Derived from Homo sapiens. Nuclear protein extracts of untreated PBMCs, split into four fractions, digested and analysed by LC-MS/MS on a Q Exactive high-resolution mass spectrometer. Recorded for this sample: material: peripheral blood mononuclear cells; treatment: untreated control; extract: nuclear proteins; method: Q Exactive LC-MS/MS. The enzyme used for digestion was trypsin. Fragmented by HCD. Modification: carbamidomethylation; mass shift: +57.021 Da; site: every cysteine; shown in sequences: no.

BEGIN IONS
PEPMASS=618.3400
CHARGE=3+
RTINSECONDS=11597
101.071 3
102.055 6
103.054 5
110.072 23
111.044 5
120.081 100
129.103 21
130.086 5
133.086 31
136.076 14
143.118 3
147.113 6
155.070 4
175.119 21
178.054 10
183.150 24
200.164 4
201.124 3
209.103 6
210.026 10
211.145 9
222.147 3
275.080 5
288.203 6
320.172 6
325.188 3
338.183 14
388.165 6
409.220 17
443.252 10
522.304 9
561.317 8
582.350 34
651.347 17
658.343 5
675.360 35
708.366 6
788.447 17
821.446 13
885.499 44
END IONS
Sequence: SIHALEIGFPINCILR - confident
Modified residues: only the fixed ones | Calculated monoisotopic mass: 1852.0029 Da | Precursor error: -2.6 ppm | Share of listed intensity explained: 70% | Source protein: Centrosomal protein of 120 kDa (CEP120, Q8N960) | Order not fixed by the main ion series: S1-I2, I7-G8, C13-I14
Interpreted peaks:
ion	m/z
imm(E)	102.06
imm(H)	110.07
imm(F)	120.08
y1	175.12
internal-PI-28	183.15
b2	201.12
internal-HA	209.10
internal-PI	211.15
internal-NC	275.08
y2	288.20
b3-18	320.17
internal-PIN	325.19
b3	338.18
internal-INC	388.17
b4	409.22
y7^2+	443.25
b5	522.30
y4	561.32
b6	651.35
y5	675.36
y6	788.45
b8	821.45
y7	885.50